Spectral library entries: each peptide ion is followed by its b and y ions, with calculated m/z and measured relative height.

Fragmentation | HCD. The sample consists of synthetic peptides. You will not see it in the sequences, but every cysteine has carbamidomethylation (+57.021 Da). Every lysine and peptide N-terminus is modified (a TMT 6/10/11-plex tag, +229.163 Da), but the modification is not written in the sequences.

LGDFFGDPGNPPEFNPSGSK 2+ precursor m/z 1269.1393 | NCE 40
343.254 200 b1
376.276 180 y1
400.276 100 b2
463.308 110 y2
515.303 989 b3
520.329 190 y3
607.361 80 y4
644.840 60 y10²⁺
662.371 240 b4
704.414 779 y5
809.440 140 b5
818.457 170 y6
866.461 110 b6
965.525 120 y7
981.488 999 b7
1078.541 20 b8
1094.568 40 y8
1135.562 60 b9
1191.621 130 y9
1249.605 160 b10
1288.673 350 y10
1402.716 10 y11
1556.791 50 y13

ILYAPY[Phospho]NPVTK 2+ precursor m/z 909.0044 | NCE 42
343.254 999 b1
376.276 380 y1
456.338 949 b2
477.323 529 y2
576.392 40 y3
619.402 649 b3
673.445 460 y4
690.439 410 b4
787.492 90 b5
1030.521 30 b6
1127.570 60 y7
1144.564 20 b7
1198.607 30 y8

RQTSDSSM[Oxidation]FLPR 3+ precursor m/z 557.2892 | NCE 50
175.119 709 y1
193.132 10 y3²⁺
193.639 140 b1²⁺
257.669 40 b2²⁺
272.172 559 y2
308.192 40 b3²⁺
351.708 70 b4²⁺
385.256 160 y3
386.271 280 b1
409.222 999 b5²⁺
452.738 190 b6²⁺
496.254 250 b7²⁺
514.330 30 b2
532.324 270 y4
569.772 10 b8²⁺
615.378 170 b3
702.410 130 b4
817.437 210 b5
904.469 90 b6
991.501 120 b7

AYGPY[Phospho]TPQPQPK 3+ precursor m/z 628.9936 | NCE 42
237.168 20 y2²⁺
301.207 130 b1
349.724 30 y4²⁺
376.276 190 y1
464.271 180 b2
473.328 999 y2
521.292 350 b3
601.387 20 y3
618.345 20 b4
698.440 180 y4
861.375 90 b5
962.422 70 b6
1187.534 20 b8

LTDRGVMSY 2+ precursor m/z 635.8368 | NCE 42
182.081 559 y1
269.113 639 y2
343.254 480 b1
358.219 300 b4²⁺
386.729 160 b5²⁺
400.154 60 y3
436.264 140 b6²⁺
444.302 300 b2
501.784 120 b7²⁺
545.300 160 b8²⁺
559.329 999 b3
712.345 739 y6
715.430 40 b4
772.451 40 b5
871.520 60 b6
928.419 280 y8

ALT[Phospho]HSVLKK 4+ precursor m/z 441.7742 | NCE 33
301.207 60 b1
366.686 20 b4²⁺
367.270 100 y2²⁺
376.276 50 y1
390.597 50 y6³⁺
410.202 10 b5²⁺
414.291 100 b2
423.812 430 y3²⁺
473.347 410 y4²⁺
516.863 999 y5²⁺
585.392 20 y6²⁺

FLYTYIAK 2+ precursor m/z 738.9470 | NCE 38
376.276 509 y1
377.239 999 b1
447.313 579 y2
490.323 599 b2
560.397 330 y3
653.386 330 b3
723.460 220 y4
754.434 370 b4
824.508 500 y5
917.497 250 b5
987.571 290 y6
1030.581 160 b6
1100.655 180 y7

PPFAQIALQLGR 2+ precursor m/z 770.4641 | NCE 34
175.119 649 y1
232.140 130 y2
327.223 150 b1
345.224 110 y3
473.283 80 y4
571.344 230 b3
586.367 120 y5
642.381 320 b4
657.404 260 y6
883.524 350 b6
898.547 210 y8
954.561 529 b7
969.584 200 y9
1067.645 310 b8
1116.652 80 y10
1195.704 210 b9
1213.705 999 y11
1365.809 170 b11

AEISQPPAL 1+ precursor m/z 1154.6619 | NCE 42
203.139 30 y2
300.192 230 y3
301.207 340 b1
397.245 200 y4
430.250 999 b2
543.334 310 b3
630.366 210 b4
758.425 50 b5

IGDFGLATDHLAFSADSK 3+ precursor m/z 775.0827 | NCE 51
343.254 210 b1
376.276 150 y1
400.276 100 b2
463.308 300 y2
515.303 999 b3
578.335 50 y3
628.827 10 b10²⁺
649.372 40 y4
662.371 230 b4
719.393 889 b5
736.404 50 y5
832.477 270 b6
883.472 30 y6
903.514 100 b7
954.509 20 y7
1004.561 20 b8
1119.588 130 b9